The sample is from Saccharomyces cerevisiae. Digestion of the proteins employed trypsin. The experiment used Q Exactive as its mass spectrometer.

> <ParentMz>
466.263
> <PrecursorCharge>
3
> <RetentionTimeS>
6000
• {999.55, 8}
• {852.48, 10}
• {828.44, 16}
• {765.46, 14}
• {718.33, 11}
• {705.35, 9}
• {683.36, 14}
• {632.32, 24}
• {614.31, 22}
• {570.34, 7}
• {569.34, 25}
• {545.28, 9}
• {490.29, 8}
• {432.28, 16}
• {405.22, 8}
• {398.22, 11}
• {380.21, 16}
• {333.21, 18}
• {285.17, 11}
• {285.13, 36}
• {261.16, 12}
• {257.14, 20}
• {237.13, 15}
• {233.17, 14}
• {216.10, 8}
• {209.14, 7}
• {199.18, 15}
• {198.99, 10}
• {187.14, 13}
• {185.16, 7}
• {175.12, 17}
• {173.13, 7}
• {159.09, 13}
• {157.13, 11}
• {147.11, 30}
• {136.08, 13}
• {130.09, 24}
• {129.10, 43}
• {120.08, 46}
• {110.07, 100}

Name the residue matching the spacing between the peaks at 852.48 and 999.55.
The gap comes to 147.07. The residue that fits is phenylalanine (F), residue mass 147.07.

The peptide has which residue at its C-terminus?
K, that is, lysine.

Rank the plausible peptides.
HFLFSPVHVSVK 0.99

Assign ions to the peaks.
147.11 y1, 333.21 y3, 432.28 y4, 569.34 y5, 285.17 y5 2+, 765.46 y7, 852.48 y8, 999.55 y9, 285.13 b2, 398.22 b3, 545.28 b4, 632.32 b5, 828.44 b7, 129.10 y1-H2O, 130.09 y1-NH3, 380.21 b3-H2O, 614.31 b5-H2O, 257.14 a2, 209.14 int(VH-CO), 233.17 int(FL-CO), 237.13 int(VH), 261.16 int(FL), 110.07 H immonium, 120.08 F immonium